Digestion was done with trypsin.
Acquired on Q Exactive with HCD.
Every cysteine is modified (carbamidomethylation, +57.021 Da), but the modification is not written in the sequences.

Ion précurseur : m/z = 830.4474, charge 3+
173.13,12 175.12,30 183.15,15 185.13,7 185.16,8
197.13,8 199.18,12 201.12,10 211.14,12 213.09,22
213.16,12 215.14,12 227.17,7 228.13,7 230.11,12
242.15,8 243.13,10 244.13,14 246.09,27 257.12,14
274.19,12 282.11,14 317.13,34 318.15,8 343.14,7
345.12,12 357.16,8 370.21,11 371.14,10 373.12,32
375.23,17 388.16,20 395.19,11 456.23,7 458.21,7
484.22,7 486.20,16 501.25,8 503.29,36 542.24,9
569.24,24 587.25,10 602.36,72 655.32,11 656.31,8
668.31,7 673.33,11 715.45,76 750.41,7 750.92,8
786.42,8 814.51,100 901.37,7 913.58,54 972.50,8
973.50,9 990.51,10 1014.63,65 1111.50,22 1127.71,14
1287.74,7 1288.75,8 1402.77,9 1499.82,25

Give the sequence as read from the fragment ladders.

Precursor at m/z 830.4474 and 3+, hence neutral mass 2488.320 Da.

From the C-terminus, the y series, with water plus one proton (19.018) as its origin:
y1 175.12: +156.10 = R
y2 274.19: +99.07 = V
y3 375.23: +101.04 = T
y4 503.29: +128.06 = Q
y5 602.36: +99.07 = V
y6 715.45: +113.09 = L/I
y7 814.51: +99.06 = V
y8 913.58: +99.07 = V
y9 1014.63: +101.05 = T
y10 1127.71: +113.08 = L/I
y11 1287.74: +160.03 = C(+57.02)
y12 1402.77: +115.03 = D
y13 1499.82: +97.05 = P
The whole peptide (MH+) lies 989.51 above the last y ion, matching residues not identified by this step

Beginning at a proton (1.007), read the b ions from the N-terminus:
b2 246.09: +245.08 = a gap that fits M + N (order open)
b3 317.13: +71.04 = A
b4 388.16: +71.03 = A
b5 501.25: +113.09 = L/I
b7 673.33: +172.08 = a gap that fits A + T (order open)
b8 786.42: +113.09 = L/I
b10 990.51: +204.09 = a gap that fits F + G (order open)

These steps get as far as <gap 245.08>AAL<gap 172.08>L<gap 204.09>PDCLTVVLVQTVR, leaving the gaps open. Leu and Ile weigh the same, so both are written L.

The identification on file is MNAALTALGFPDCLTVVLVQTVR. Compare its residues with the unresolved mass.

Gap 245.08 -> MN (245.083)
Gap 172.08 -> TA (172.085)
Gap 204.09 -> GF (204.090)
The peptide's calculated mass is 2488.318 Da.

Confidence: 99%
Matched peaks: 173.13 is internal TV-CO, 175.12 is y1, 185.13 is internal AL, 185.16 is internal VL-CO, 197.13 is internal LT-H2O, 201.12 is internal TV, 213.09 is internal PD, 213.16 is internal VL, 215.14 is internal LT, 228.13 is internal VQ, 230.11 is internal QT, 242.15 is internal ALG, 246.09 is b2, 257.12 is internal NAA, 274.19 is y2, 317.13 is b3, 370.21 is internal NAAL, 371.14 is b4-NH3, 373.12 is internal PDC, 375.23 is y3, 388.16 is b4, 484.22 is b5-NH3, 486.20 is internal PDCL, 501.25 is b5, 503.29 is y4, 587.25 is internal PDCLT, 602.36 is y5, 655.32 is b7-H2O, 656.31 is b7-NH3, 673.33 is b7, 715.45 is y6, 750.41 is y13^2, 750.92 is y13^2 isotope, 786.42 is b8, 814.51 is y7, 913.58 is y8, 972.50 is b10-H2O, 990.51 is b10, 1014.63 is y9, 1127.71 is y10, 1287.74 is y11, 1288.75 is y11 isotope, 1402.77 is y12, 1499.82 is y13